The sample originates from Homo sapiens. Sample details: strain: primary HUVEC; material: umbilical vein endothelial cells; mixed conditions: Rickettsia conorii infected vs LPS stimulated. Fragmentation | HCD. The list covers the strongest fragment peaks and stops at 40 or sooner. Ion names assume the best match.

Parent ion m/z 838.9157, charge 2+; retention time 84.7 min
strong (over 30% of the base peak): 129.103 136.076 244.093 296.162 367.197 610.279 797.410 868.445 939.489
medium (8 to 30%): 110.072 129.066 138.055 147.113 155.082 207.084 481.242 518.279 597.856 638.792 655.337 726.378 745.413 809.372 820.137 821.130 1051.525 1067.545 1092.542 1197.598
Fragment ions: 147.11 [y1 +K], 518.28 [y4 +ELE], 655.34 [y5 +H], 726.38 [y6 +A], 797.41 [y7 +A], 868.45 [y8 +A], 939.49 [y9 +A], 1067.55 [y10 +Q], 296.16 [b3 +[Gln->pyro-Glu]-QAL], 367.20 [b4 +A], 481.24 [b5 +N], 610.28 [b6 +E], 809.37 [b8 +QA], 129.10 [y1-H2O], 155.08 [a2], 244.09 [int NE], 110.07 [Imm-H]
Plausible peptides: {"[Gln->pyro-Glu]-QALANEQAAAAHELEK": "very high"}
PTMs: cyclisation to pyroglutamate on the N-terminus
Molecular formula: C71H113N21O26
Error: +0.2 ppm
Intensity explained: 75%
Species: Homo sapiens
Stretches of unproven order: Q1-L3, E13-E15